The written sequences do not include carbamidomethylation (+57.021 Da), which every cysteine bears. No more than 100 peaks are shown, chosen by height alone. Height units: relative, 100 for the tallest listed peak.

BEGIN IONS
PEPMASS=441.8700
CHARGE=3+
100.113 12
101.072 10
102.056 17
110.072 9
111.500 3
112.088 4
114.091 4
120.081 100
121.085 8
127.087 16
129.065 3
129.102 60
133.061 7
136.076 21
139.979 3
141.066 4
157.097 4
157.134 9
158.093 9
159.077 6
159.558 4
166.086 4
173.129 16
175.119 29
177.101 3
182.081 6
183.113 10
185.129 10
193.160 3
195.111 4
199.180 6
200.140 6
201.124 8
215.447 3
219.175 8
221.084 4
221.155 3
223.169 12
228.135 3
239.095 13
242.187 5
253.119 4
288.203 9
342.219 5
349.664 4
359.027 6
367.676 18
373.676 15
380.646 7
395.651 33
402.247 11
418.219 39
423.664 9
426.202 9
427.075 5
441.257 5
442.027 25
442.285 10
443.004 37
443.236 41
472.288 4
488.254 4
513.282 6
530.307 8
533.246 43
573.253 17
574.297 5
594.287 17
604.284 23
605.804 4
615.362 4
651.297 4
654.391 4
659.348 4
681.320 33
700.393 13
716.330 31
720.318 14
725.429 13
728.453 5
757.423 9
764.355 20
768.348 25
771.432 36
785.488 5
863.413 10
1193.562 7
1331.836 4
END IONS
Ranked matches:
1) KGEEEFADGWR | 99%
Mods: none
Formula: C58H82N16O20
Explained intensity: 28%
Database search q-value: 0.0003
Neutral mass: 1322.588 Da
Residues whose order the peaks leave open: K1-E5, G9-W10
Assignments: Imm-E (102.056), Imm-R-NH3 (112.088), Imm-F (120.081), Imm-F isotope (121.085), y1-NH3 (158.093), y1 (175.119), y3 (418.219), b4-H2O (426.202), y4 (533.246), b5 (573.253), y5 (604.284), b6 (720.318)

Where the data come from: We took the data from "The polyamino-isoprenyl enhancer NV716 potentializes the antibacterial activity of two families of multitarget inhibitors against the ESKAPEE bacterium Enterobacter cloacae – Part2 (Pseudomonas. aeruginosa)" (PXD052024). This one is from Pseudomonas aeruginosa BWHPSA046. Recorded for this sample: strain: PAO1; material: total cell lysate; extract: streptavidin enrichment of desthiobiotin-clicked proteins. For digestion, trypsin was used. The experiment used Q Exactive Plus as its mass spectrometer. Processing: isotope clusters collapsed and converted to charge 1; other peaks left as measured.